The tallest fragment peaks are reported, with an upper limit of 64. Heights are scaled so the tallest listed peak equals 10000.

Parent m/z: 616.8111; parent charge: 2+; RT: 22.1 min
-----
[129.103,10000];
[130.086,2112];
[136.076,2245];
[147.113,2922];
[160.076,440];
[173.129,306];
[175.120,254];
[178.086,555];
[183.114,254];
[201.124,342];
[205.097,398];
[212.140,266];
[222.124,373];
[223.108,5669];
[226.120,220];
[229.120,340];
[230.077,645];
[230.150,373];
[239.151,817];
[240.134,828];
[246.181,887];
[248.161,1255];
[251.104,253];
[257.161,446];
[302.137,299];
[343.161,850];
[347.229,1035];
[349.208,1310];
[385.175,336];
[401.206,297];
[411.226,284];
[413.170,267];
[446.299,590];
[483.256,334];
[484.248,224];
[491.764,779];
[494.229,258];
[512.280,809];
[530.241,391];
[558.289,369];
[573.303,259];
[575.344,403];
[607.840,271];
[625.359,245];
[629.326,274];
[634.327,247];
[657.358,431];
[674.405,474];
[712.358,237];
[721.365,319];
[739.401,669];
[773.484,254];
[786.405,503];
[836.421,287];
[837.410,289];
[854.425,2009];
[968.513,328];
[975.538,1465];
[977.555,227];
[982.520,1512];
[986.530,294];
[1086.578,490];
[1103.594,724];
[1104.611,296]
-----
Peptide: SYKDNLYTTK, 0.99
PTMs: none
Chemical formula: C55H85N13O19
Explained intensity: 67%
Neutral mass: 1231.608 Da
Ion assignments:
129.103  y1-H2O
223.108  a2
147.113  y1
136.076  imm. Y
130.086  y1-NH3
854.425  y7
982.520  y8
349.208  y3
248.161  y2
343.161  internal DNL
512.280  y4
491.764  y8 2+
739.401  y6
230.077  internal DN
230.150  y2-H2O
483.256  y8-NH3 2+
721.365  b6
837.410  y7-NH3
836.421  y7-H2O
573.303  y9 2+
494.229  b4
251.104  b2
625.359  y5
Likely interfering peptide: KQSDVVEVTVK, 2+, precursor 616.35. Ions: y2 246.181, b2 257.161, y3 347.229, y4 446.299, b5 558.289, y5 575.344, b6 657.358, y7 773.484, b7 786.405, y9 975.538, y10 1103.594

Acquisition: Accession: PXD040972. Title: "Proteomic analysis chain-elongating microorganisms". Sample conditions: organism: Clostridium kluyveri-dominated enrichment culture; material: cell pellet; medium: mineral medium. Proteins were subjected to digestion with trypsin. Instrument = Q Exactive; fragmentation = HCD.